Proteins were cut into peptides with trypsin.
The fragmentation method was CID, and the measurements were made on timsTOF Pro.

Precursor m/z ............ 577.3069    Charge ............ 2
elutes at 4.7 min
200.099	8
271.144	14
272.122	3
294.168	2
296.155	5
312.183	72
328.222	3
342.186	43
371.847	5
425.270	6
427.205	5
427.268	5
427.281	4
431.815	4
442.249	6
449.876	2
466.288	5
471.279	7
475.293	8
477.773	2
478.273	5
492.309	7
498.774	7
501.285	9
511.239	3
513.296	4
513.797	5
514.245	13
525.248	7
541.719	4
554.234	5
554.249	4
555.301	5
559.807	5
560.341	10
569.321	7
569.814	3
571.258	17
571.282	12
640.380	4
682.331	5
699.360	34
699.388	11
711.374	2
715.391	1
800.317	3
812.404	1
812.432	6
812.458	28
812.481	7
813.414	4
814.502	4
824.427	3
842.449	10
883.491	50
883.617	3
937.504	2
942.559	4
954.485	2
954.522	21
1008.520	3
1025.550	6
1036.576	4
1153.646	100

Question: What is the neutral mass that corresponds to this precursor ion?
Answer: Multiplying (m/z − 1.00728) by 2 gives a neutral mass of 1152.599 Da.

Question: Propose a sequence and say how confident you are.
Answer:
  (+57.02)-AAAALKGSDHR: fairly high, 90%

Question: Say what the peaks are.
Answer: [(312.183, "y2"), (427.205, "y3"), (514.245, "y4"), (571.258, "y5"), (699.360, "y6"), (812.432, "y7"), (883.491, "y8"), (442.249, "y8++"), (954.522, "y9"), (477.773, "y9++"), (1025.550, "y10"), (200.099, "b2"), (271.144, "b3"), (342.186, "b4"), (640.380, "b7"), (842.449, "b9"), (294.168, "y2-H2O"), (554.234, "y5-NH3"), (682.331, "y6-NH3"), (937.504, "y9-NH3"), (1008.520, "y10-NH3"), (824.427, "b9-H2O")]